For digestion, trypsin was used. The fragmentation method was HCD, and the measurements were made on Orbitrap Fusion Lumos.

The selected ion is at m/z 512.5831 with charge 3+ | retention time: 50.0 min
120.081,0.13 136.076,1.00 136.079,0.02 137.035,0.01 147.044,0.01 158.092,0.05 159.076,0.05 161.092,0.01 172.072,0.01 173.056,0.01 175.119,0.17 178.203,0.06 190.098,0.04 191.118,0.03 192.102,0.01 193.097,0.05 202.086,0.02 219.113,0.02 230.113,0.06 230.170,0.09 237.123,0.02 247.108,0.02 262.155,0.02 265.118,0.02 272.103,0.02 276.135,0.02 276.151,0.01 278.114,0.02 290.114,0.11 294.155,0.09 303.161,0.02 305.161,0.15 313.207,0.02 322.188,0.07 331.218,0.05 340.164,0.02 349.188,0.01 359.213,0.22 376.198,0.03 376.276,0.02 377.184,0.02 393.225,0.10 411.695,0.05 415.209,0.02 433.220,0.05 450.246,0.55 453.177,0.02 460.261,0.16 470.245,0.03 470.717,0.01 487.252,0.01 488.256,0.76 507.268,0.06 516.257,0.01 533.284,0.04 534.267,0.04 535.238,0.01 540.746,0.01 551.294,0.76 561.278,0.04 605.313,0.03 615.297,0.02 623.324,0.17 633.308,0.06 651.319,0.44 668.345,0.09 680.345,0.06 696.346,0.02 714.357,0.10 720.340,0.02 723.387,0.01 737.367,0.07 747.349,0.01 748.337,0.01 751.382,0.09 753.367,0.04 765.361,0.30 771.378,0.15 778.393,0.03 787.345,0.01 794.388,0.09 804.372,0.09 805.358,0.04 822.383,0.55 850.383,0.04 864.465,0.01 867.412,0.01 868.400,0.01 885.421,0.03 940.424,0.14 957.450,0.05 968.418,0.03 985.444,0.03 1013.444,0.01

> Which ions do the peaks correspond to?
y1 +R: 175.119
y2 +F: 322.188
y3 +A: 393.225
y4 +G: 450.246
y5 +T: 551.294
y5^2: 276.151
y6 +Y: 714.357
y7 +G: 771.378
y8 +N: 885.421
b1 +[TMT6plex]-E: 359.213
b2 +E: 488.256
b3 +Y: 651.319
b4 +N: 765.361
b5 +G: 822.383
b6 +Y: 985.444
y1-NH3: 158.092
y2-NH3: 305.161
y3-NH3: 376.198
y4-NH3: 433.220
y5-H2O: 533.284
y5-NH3: 534.267
y6-H2O: 696.346
y7-H2O: 753.367
y7-H2O^2: 377.184
y8-H2O: 867.412
y8-NH3: 868.400
b2-H2O: 470.245
b3-H2O: 633.308
b4-H2O: 747.349
b4-NH3: 748.337
b5-H2O: 804.372
b5-NH3: 805.358
b6-NH3: 968.418
a1: 331.218
a2: 460.261
a3: 623.324
a4: 737.367
a5: 794.388
a6: 957.450
int(TG): 159.076
int(NG): 172.072
int(AF-CO): 191.118
int(AF): 219.113
int(TGA): 230.113
int(YT-CO): 237.123
int(YT-H2O): 247.108
int(YT): 265.118
int(GAF): 276.135
int(YN): 278.114
imm(F): 120.081
imm(Y): 136.076
cleaved tag: 230.170

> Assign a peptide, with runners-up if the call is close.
{"[TMT6plex]-EEYNGYTGAFR": "99%"}